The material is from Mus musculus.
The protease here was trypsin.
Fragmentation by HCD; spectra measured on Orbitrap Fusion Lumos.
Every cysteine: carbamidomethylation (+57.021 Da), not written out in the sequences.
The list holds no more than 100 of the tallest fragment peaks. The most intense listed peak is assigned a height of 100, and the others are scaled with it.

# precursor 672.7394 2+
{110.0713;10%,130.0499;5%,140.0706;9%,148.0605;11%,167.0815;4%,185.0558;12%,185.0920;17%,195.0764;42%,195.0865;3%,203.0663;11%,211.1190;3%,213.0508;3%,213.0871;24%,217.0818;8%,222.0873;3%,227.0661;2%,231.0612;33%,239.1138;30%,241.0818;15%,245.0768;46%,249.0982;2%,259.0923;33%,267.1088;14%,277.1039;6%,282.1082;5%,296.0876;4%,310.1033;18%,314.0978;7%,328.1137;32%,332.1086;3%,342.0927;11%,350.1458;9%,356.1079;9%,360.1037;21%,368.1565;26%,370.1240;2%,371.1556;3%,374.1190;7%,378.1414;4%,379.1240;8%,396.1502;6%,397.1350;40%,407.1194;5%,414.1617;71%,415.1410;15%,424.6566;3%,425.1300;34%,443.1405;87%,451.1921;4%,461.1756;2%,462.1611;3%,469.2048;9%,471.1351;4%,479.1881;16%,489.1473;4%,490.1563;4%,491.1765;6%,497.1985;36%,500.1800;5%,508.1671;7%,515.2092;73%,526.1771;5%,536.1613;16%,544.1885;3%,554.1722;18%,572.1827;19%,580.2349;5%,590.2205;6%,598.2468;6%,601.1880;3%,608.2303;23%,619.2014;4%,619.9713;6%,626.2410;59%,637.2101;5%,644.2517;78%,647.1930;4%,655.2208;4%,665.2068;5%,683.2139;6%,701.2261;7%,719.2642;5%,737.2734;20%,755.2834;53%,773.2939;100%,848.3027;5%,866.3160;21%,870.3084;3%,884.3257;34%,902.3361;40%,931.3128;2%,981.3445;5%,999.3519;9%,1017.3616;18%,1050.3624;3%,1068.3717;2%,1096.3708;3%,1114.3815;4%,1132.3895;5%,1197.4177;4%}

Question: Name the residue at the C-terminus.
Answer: It is glutamate (E).

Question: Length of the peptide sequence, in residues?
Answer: A total of 11 residues.

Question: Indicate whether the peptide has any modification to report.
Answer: Yes. Modification list: cyclisation to pyroglutamate on the N-terminus.

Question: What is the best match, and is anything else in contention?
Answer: [Gln->pyro-Glu]-QTDDEEETHEE
Match probability: 0.99

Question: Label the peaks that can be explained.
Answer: y6+ = 773.2939 | b4+ = 443.1405 | y5+ = 644.2517 | y4+ = 515.2092 | y3+ = 414.1617 | y5-H2O+ = 626.2410 | y6-H2O+ = 755.2834 | int(DE) = 245.0768 | b2-H2O+ = 195.0764 | y7+ = 902.3361 | y4-H2O+ = 497.1985 | y7-H2O+ = 884.3257 | b4-H2O+ = 425.1300 | y2-H2O+ = 259.0923 | int(DD) = 231.0612 | b3+ = 328.1137 | int(TH) = 239.1138 | int(ETH) = 368.1565 | b2+ = 213.0871 | int(DDE) = 360.1037 | b5+ = 572.1827 | b5-H2O+ = 554.1722 | b3-H2O+ = 310.1033 | y8+ = 1017.3616 | a2+ = 185.0920 | int(HE) = 267.1088 | int(DDE-H2O) = 342.0927 | y1+ = 148.0605 | int(DD-CO) = 203.0663 | H immonium = 110.0713 | y8-H2O+ = 999.3519 | int(ETH-H2O) = 350.1458 | int(DEE-H2O) = 356.1079 | int(TD) = 217.0818 | int(TDD-H2O) = 314.0978 | b6+ = 701.2261 | int(DEE) = 374.1190 | y3-H2O+ = 396.1502 | y2+ = 277.1039 | b6-H2O+ = 683.2139 | b9-NH3++ = 526.1771 | y1-H2O+ = 130.0499 | y9+ = 1132.3895 | y8-H2O++ = 500.1800 | y6-H2O++ = 378.1414 | y9-H2O+ = 1114.3815 | b10+ = 1197.4177 | int(DDEE) = 489.1473 | int(TH-CO) = 211.1190 | a5+ = 544.1885 | int(TDD) = 332.1086 | b9-H2O+ = 1050.3624 | int(HE-H2O) = 249.0982 | b8+ = 931.3128 | b9+ = 1068.3717 | int(DE-H2O) = 227.0661

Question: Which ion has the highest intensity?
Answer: For m/z 773.2939, the assignment is y6+: the last 6 residues (EETHEE), charge 1+.

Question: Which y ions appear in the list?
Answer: y1, y2, y3, y4, y5, y6, y7, y8 and y9.